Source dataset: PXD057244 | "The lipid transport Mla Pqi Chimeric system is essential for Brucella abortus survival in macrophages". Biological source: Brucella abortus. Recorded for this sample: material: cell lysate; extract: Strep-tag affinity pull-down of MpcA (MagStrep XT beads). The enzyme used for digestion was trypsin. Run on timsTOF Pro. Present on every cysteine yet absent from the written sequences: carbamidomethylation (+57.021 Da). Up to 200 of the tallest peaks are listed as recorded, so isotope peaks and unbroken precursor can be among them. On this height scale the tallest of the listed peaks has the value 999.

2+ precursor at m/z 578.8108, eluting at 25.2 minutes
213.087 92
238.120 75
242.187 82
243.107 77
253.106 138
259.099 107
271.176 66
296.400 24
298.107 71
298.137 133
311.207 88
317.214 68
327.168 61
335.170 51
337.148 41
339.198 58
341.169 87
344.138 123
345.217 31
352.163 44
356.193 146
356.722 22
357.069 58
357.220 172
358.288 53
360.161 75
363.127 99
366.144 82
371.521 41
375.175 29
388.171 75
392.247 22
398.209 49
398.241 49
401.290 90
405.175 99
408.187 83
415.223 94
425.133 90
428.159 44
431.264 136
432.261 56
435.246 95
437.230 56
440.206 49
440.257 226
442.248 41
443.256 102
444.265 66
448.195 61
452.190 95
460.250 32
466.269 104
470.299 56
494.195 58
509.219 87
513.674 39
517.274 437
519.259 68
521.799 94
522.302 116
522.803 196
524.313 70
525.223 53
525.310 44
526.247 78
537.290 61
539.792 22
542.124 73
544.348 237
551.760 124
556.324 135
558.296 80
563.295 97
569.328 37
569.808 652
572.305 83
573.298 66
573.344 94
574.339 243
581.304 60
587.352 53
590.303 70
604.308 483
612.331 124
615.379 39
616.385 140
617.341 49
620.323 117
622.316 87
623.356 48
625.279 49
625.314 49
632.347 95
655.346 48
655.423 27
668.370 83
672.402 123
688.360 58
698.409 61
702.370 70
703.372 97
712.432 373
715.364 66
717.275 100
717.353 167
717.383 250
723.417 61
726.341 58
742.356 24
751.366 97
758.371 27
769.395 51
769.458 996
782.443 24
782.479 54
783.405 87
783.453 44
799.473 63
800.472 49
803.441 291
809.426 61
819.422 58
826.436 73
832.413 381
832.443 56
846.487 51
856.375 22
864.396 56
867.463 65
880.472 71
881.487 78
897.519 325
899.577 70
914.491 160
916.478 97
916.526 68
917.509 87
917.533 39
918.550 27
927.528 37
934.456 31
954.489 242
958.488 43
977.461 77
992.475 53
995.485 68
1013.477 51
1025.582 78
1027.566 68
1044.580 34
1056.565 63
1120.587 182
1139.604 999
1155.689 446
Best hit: QMQGPAINGLK - 99%
Modified residues: none | Formula: C49H85N15O15S | Calculated monoisotopic mass: 1155.6070 Da | Precursor mass error: +0.0 ppm | Intensity explained: 20% | Backbone bonds with an ion: 7 of 10 | From protein: Phenylalanine--tRNA ligase alpha subunit (pheS, Q57AE0) | Measured neutral mass: 1155.607 Da
What each peak is:
y8	769.458
parent-H2O 2+	569.808
y7	712.432
y9	897.519
y5	544.348
internal AING	356.193
y4	431.264
y2-H2O	242.187
b3	388.171
y3	317.214
b5-NH3	525.223
internal INGL	398.241
b4-NH3	428.159
y6	615.379
y7 2+	356.722